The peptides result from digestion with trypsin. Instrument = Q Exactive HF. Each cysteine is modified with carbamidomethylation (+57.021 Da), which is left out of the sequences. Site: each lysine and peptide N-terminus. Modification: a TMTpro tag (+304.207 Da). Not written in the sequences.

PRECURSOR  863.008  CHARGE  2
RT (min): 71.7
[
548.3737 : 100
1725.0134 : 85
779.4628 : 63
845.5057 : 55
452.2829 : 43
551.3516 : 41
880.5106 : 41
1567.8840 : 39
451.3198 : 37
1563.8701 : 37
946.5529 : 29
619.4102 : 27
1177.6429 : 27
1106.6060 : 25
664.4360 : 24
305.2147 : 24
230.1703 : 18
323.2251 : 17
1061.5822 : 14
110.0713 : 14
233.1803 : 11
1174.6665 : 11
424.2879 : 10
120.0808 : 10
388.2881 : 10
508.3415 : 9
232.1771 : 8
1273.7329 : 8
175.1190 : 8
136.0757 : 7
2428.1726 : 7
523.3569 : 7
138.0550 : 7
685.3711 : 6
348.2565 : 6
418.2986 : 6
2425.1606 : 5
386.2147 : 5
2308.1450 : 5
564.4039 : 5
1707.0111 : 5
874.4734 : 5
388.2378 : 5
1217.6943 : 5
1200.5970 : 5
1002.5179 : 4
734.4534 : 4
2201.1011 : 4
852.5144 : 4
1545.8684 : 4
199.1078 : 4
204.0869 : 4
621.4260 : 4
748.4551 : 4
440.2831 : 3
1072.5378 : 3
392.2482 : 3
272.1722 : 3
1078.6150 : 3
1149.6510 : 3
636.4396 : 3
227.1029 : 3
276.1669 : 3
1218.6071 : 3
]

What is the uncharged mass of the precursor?
1724.001 Da; that is (m/z − 1.00728) times 2.

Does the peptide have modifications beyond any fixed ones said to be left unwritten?
None.

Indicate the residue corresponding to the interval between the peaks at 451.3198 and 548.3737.
The distance between the peaks is 97.0539, which fits the residue mass of proline (P), 97.0528.

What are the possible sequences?
#1 FVIDTPEAPK	0.99

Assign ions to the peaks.
Imm-F at 120.0808 | TP internal at 199.1078 | PE internal at 227.1029 | intact tag at 305.2147 | a1 at 424.2879 | y1 at 451.3198 | b1 at 452.2829 | a2 at 523.3569 | y2 at 548.3737 | b2 at 551.3516 | y3 at 619.4102 | a3 at 636.4396 | b3 at 664.4360 | y4 at 748.4551 | b4 at 779.4628 | y5 at 845.5057 | a5 at 852.5144 | b5 at 880.5106 | y6 at 946.5529 | y7 at 1061.5822 | a7 at 1078.6150 | b7 at 1106.6060 | a8 at 1149.6510 | y8 at 1174.6665 | b8 at 1177.6429 | y9 at 1273.7329 | precursor at 1725.0134